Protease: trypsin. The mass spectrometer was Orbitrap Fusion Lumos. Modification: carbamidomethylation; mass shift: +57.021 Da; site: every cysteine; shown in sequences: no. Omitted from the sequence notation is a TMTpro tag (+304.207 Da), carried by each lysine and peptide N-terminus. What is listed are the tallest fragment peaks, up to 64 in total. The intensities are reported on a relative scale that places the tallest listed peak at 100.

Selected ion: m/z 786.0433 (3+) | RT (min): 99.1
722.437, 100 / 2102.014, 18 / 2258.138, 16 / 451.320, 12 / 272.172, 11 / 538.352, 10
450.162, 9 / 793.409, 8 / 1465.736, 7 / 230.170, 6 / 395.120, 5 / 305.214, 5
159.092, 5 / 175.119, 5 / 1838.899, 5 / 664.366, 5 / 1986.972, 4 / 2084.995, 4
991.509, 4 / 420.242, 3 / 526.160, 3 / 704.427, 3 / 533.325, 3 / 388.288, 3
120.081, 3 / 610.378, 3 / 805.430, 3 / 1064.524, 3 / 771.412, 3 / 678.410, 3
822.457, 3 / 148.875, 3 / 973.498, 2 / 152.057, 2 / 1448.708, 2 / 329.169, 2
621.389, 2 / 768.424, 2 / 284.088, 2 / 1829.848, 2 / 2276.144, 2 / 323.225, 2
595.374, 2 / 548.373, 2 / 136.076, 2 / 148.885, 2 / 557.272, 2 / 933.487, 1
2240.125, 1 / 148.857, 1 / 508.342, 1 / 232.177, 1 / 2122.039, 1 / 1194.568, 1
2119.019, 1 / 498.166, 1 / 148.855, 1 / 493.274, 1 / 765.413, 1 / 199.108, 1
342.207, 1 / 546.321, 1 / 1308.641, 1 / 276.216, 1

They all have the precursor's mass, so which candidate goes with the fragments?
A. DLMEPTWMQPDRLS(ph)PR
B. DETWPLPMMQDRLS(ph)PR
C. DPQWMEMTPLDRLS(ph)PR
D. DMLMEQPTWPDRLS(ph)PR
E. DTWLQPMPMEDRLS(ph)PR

A, that is, DLMEPTWMQPDRLS(ph)PR. Series b and y, matched ions: 8 for A, 3 for B, 3 for C, 4 for D and 3 for E.

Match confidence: near certain, 99%
Assigned peaks:
159.092	imm. W
175.119	y(1)
272.172	y(2)
305.214	whole tag
420.242	b(1)
533.325	b(2)
610.378	y(5)-H3PO4
664.366	b(3)
765.413	a(4)
793.409	b(4)
822.457	y(7)-H3PO4
973.498	b(6)-H2O
991.509	b(6)
1308.641	b(8)
1465.736	y(12)-H3PO4
1838.899	y(15)-H3PO4
1986.972	b(14)-H3PO4